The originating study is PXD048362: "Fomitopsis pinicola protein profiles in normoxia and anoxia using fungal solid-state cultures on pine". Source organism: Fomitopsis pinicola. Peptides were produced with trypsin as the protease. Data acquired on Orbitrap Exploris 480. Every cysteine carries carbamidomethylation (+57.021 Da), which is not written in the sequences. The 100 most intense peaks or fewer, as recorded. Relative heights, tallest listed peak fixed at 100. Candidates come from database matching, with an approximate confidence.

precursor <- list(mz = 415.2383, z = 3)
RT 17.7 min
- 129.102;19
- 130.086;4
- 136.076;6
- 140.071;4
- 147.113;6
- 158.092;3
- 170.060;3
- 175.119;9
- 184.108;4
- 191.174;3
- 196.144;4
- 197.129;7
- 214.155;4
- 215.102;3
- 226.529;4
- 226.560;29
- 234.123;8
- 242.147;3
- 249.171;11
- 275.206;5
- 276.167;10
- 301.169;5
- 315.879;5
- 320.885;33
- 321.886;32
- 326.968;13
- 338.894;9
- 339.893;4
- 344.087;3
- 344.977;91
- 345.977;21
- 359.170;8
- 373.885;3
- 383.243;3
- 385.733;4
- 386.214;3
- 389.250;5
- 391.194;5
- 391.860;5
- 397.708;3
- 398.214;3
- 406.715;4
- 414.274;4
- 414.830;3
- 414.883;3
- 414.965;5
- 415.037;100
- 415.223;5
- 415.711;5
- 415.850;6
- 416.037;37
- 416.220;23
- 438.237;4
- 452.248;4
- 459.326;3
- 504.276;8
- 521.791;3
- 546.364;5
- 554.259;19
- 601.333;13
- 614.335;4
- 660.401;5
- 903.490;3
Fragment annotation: y1-H2O at 129.102, y1 at 147.113, y2 at 275.206, y5 at 546.364, y6 at 660.401, a2 at 214.155, y8++ at 452.248, y1-NH3 at 130.086, y7-H2O++ at 385.733, b4-H2O at 438.237, y8 at 903.490, y7-NH3++ at 386.214, y4 at 459.326, b2 at 242.147
Matches:
1. QLVDQNSALKK (90%)
Modifications: none; Elemental formula: C53H94N16O18; Calculated monoisotopic mass: 1242.6932 Da; Mass error: -0.1 ppm; Matched intensity: 11%; Cleavages seen: 7 of 10; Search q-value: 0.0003; Precursor neutral mass: 1242.693 Da